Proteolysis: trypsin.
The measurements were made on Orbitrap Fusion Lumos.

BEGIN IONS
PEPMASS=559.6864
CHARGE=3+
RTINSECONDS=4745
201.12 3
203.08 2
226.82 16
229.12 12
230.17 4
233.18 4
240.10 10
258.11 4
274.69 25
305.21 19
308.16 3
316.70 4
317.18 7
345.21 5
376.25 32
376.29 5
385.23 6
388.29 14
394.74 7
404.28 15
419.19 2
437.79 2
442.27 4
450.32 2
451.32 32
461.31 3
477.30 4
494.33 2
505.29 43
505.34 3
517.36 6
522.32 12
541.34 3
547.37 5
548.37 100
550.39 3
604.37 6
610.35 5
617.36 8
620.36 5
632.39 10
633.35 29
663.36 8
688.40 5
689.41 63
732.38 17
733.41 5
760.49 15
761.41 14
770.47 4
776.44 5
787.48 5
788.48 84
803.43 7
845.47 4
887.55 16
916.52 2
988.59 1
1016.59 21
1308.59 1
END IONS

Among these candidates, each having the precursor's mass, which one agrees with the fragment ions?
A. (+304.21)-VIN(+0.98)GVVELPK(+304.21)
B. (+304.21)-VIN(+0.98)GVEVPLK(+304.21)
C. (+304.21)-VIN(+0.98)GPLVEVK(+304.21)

(+304.21)-VIN(+0.98)GVVELPK(+304.21) (A).

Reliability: high
Assigned peaks:
- internal IN(+0.98)-CO, 201.12
- internal IN(+0.98), 229.12
- y2++, 274.69
- tag ion, 305.21
- a1, 376.29
- b1, 404.28
- y1, 451.32
- b2, 517.36
- y2, 548.37
- b3, 632.39
- b4, 689.41
- a5, 760.49
- b5-H2O, 770.47
- b5, 788.48
- b6, 887.55
- b7, 1016.59